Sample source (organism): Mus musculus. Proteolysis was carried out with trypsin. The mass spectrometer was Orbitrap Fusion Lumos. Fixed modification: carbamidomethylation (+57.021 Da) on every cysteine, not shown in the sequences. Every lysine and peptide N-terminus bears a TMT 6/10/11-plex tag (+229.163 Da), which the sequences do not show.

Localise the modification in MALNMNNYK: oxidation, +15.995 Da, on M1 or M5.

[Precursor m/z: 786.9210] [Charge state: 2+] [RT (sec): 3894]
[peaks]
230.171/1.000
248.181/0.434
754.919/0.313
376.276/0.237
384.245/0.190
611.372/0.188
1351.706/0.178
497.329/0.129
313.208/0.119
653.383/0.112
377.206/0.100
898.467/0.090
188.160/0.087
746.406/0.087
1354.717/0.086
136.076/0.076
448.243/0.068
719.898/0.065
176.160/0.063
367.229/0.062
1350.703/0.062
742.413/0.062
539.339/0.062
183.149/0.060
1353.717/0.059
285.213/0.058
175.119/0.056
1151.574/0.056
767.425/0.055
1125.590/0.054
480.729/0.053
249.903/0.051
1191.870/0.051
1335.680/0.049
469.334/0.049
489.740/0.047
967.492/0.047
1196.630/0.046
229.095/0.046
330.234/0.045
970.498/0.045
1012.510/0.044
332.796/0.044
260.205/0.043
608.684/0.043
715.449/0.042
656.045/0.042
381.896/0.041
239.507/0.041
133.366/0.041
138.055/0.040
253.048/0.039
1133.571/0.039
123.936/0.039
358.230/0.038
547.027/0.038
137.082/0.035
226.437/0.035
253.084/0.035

Checked against b1 at 377.206, b2 at 448.243 and y5 at 898.467: M1 fits, no fit for M5. The peptide is M(+15.99)ALNMNNYK, with the modification on M1.

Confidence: 0.99
Peak annotations: [(230.17, "cleaved tag"), (754.92, "precursor-CH4SO++"), (376.28, "y1"), (384.25, "b2-CH4SO"), (611.37, "b4-CH4SO"), (497.33, "b3-CH4SO"), (653.38, "y3"), (377.21, "b1"), (898.47, "y5"), (136.08, "imm(Y)"), (448.24, "b2"), (742.41, "b5-CH4SO"), (539.34, "y2"), (767.43, "y4"), (1125.59, "y7"), (1196.63, "y8"), (970.50, "b7-CH4SO"), (1012.51, "y6")]